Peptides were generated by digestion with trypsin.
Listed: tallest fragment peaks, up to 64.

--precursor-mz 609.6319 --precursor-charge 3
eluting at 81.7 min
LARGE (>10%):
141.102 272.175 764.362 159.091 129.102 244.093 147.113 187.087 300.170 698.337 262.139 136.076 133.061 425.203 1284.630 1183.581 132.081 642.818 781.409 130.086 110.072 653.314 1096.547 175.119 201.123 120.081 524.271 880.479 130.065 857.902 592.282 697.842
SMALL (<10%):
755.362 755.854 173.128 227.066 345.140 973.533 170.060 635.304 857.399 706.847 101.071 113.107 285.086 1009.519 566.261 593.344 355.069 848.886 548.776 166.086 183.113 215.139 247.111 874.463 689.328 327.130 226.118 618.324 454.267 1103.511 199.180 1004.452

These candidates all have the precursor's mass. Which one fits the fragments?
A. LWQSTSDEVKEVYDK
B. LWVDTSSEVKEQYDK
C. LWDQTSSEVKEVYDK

Answer: C
Matched b and y ions: 11 for A, 6 for B and 17 for C.

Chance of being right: 0.99
Explained peaks:
272.175 → a2
764.362 → y13++
159.091 → imm W
129.102 → y1-H2O
244.093 → internal DQ
147.113 → y1
300.170 → b2
698.337 → y12-NH3++
262.139 → y2
136.076 → imm Y
425.203 → y3
1284.630 → y11
1183.581 → y10
642.818 → y11++
781.409 → y6
130.086 → y1-NH3
653.314 → y5
1096.547 → y9
524.271 → y4
880.479 → y7
857.902 → y14++ M+1
697.842 → y12-H2O++
755.362 → y13-H2O++
755.854 → y13-NH3++
345.140 → internal DQT
635.304 → y5-H2O
857.399 → y14++
706.847 → y12++
101.071 → imm Q
1009.519 → y8
848.886 → y14-NH3++
548.776 → y9++
327.130 → internal DQT-H2O